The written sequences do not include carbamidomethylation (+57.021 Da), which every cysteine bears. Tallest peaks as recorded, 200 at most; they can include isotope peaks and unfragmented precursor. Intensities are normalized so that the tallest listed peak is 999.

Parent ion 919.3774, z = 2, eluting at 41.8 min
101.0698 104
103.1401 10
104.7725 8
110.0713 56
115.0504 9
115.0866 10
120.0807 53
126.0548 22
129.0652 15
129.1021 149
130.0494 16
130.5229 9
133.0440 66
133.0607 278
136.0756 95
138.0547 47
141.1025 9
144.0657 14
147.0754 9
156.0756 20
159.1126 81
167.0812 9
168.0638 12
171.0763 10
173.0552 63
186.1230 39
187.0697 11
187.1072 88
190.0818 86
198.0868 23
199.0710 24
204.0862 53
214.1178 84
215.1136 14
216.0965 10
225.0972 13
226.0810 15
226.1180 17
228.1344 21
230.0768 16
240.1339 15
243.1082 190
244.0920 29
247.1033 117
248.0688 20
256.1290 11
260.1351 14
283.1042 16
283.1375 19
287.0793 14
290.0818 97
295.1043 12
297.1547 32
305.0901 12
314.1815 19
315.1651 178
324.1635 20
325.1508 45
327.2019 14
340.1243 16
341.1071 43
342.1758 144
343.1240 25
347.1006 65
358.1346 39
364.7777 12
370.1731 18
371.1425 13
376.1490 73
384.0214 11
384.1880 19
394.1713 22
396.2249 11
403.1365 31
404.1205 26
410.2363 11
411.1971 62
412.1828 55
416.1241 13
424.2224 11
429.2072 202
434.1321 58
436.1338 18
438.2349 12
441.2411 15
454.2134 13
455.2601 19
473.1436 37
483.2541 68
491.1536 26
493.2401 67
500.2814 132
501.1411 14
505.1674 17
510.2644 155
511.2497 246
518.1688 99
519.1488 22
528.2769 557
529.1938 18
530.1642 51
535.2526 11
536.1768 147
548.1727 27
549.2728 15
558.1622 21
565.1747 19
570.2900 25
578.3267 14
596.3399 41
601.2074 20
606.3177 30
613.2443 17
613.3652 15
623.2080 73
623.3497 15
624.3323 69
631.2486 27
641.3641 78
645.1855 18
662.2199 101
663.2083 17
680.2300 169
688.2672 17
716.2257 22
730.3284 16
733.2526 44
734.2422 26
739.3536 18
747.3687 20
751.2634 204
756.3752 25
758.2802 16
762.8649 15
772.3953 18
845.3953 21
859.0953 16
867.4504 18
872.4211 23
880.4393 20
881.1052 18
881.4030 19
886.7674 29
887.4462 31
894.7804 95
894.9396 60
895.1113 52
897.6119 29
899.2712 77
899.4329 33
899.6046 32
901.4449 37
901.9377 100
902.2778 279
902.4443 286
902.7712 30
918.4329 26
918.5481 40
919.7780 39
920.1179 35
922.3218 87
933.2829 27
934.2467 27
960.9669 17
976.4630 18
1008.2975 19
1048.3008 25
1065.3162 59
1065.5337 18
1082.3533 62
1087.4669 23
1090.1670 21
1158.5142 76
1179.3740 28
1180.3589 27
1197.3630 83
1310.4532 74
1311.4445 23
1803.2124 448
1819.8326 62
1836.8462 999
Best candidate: SVQNVIDCGNAGSCEGGN
Conf.: very strong, 99%
Mods: only the fixed ones
Theoretical neutral mass: 1836.7367 Da
Bonds covered: 15 of 17
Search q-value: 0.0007
Protein's organism: Mus musculus
Precursor neutral mass: 1836.740 Da
Order not shown by the fragments: S1-V2, G9-N10
Peaks accounted for: 528.2769 (b5), 133.0607 (y1), 511.2497 (b5-17), 751.2634 (y8), 429.2072 (b4), 243.1082 (int. QN), 315.1651 (b3), 680.2300 (y7), 510.2644 (b5-18), 536.1768 (y5), 342.1758 (int. VQN), 500.2814 (a5), 247.1033 (y3), 101.0698 (imm Q), 662.2199 (y7-18), 518.1688 (y5-18), 290.0818 (int. CE), 187.1072 (b2), 922.3218 (y10), 190.0818 (y2), 214.1178 (int. NV), 159.1126 (a2), 641.3641 (b6), 1158.5142 (b11), 1310.4532 (y13), 623.2080 (y6), 376.1490 (y4), 624.3323 (b6-17), 133.0440 (imm C(cam)), 347.1006 (int. CEG), 173.0552 (y2-17), 411.1971 (b4-18), 1082.3533 (y11), 1065.3162 (y11-17), 434.1321 (int. GSCE), 412.1828 (b4-17), 733.2526 (y8-18), 358.1346 (y4-18), 186.1230 (int. NV-28), 297.1547 (b3-18), 403.1365 (int. CGNA), 244.0920 (int. EGG), 1179.3740 (y12-18), 1180.3589 (y12-17), 734.2422 (y8-17), 404.1205 (int. CEGG), 756.3752 (b7), 198.0868 (int. AGS-18), 1087.4669 (b10), 519.1488 (y5-17), 228.1344 (int. VQ), 248.0688 (int. SC), 455.2601 (int. QNVI), 739.3536 (b7-17), 663.2083 (y7-17), 230.0768 (y3-17), 226.0810 (int. EGG-18), 613.3652 (a6), 623.3497 (b6-18), 441.2411 (int. VQNV), 129.0652 (int. AG), 327.2019 (int. NVI), 287.0793 (int. GSC-18), 215.1136 (int. QN-28), 305.0901 (int. GSC), 187.0697 (int. EG), 216.0965 (int. AGS), 115.0504 (y1-18)

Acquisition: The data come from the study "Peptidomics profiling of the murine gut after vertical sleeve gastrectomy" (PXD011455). The material is from Mus musculus. The sample: extract: 80% acetonitrile supernatant, HLB solid phase extraction, reduced and alkylated peptides. Keep in mind that nobody digested this sample with a protease before measuring it. The measurements were made on Q Exactive.